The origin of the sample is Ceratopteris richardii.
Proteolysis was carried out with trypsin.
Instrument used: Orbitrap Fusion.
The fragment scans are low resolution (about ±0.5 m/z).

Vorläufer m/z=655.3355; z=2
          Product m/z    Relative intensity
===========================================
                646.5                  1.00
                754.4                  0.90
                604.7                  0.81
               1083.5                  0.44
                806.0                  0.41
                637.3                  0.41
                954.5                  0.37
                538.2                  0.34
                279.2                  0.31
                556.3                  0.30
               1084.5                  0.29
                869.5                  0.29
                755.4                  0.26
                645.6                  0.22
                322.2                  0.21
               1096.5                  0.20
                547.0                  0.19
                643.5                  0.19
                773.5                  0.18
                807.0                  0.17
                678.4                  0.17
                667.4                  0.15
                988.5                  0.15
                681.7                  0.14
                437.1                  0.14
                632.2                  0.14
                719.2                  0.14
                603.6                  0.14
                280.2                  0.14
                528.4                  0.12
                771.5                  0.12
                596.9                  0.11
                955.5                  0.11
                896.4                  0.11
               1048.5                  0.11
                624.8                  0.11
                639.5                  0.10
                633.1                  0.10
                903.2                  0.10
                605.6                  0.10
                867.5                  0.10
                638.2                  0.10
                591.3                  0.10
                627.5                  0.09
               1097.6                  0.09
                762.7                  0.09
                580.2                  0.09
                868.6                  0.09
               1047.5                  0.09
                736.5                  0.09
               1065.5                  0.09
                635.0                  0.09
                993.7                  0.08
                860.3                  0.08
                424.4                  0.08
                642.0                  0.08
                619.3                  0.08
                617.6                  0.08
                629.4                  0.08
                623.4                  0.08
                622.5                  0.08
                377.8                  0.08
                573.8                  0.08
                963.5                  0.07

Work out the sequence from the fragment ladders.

The precursor has m/z 655.3355 and charge 2+, which gives a neutral mass of 1308.656 Da.

y ladder, starting at 19.018 for water plus a proton, read from the C-terminus:
y2 322.2: +303.2 = a gap (could be F + R, or M(+15.99) + R, in either order)
y3 437.1: +114.9 = D
y4 538.2: +101.1 = T
y5 667.4: +129.2 = E
y6 754.4: +87.0 = S
y7 867.5: +113.1 = L/I
y8 954.5: +87.0 = S
y9 1083.5: +129.0 = E
Interval from the last y ion to the full peptide (MH+): 226.2 = a gap (could be E + P, or L/I + L/I, in either order)

b-ion ladder, read starting at the N-terminus, from a single proton (1.007):
b ion 556.3: +555.3 = a gap, not read here
b ion 643.5: +87.2 = S
b ion 988.5: +345.0 = a gap, not read here
Last b ion to MH+ minus water: 303.2 = a gap (could be F + R, or M(+15.99) + R, in either order)

Putting the steps together: (226.2 Da)ESLSETD(303.2 Da). This is not a full sequence. I and L are not distinguished.

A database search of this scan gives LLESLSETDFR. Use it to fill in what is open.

226.2 Da is LL, whose residues add up to 226.168.
303.2 Da is FR, whose residues add up to 303.170.
The peptide's calculated mass is 1308.656 Da.

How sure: very high
Fragment annotation:
y2 322.2
y6^2 377.8
y3 437.1
a5 528.4
y4 538.2
b5 556.3
b6 643.5
precursor-18^2 646.5
y5 667.4
y6 754.4
y6 M+1 755.4
y7 867.5
y8 954.5
y8 M+1 955.5
b9 988.5
y9-18 1065.5
y9 1083.5
y9 M+1 1084.5